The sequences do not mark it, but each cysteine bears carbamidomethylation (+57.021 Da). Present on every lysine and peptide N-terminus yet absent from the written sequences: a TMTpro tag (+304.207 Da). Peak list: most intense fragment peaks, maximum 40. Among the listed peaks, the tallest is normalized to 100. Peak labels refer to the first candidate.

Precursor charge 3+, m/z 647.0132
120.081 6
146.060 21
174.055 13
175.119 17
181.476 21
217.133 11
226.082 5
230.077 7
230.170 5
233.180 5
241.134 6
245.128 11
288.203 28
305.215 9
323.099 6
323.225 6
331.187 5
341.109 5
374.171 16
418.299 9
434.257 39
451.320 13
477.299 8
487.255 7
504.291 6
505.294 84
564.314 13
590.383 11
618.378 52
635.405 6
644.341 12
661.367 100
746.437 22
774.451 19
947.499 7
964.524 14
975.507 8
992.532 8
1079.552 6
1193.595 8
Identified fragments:
  120.081 Imm-F
  175.119 y1
  217.133 int. PF-CO
  230.077 int. ND
  245.128 int. PF
  288.203 y2
  305.215 tag ion
  331.187 y5²⁺
  374.171 int. PFE
  434.257 b1
  477.299 a2
  487.255 int. LPFE
  505.294 b2
  564.314 y4
  590.383 a3
  618.378 b3
  644.341 y5-NH3
  661.367 y5
  746.437 b4
  774.451 y6
  947.499 y7-NH3
  964.524 y7
  975.507 b6
  1079.552 y8
  1193.595 y9
First choice: EALQNDW(kyn)LPFELR
Probability correct: 0.90
Also possible: none found
Mods: oxidation to kynurenine on W7 | Molecular formula: C82[13C]7H136N20[15N]2O26 | Precursor mass error: +0.3 ppm | Matched intensity: 79% | Backbone bonds with an ion: 11 of 12 | Protein: UBX domain-containing protein 6 (Ubxn6, Q99PL6) | Residues: 368-380 | Taxon: Mus musculus | Precursor neutral mass: 1938.018 Da | Residues whose order the peaks leave open: F10-E11

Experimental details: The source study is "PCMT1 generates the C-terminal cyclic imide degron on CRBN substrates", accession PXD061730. Species in the dataset: Homo sapiens and Mus musculus. The sample: run type: fraction series; material: hippocampus; tmt channels: wild type and Crbn knockout mice (4 each); fraction: 10. For digestion, trypsin was used. Measured on Orbitrap Eclipse (HCD).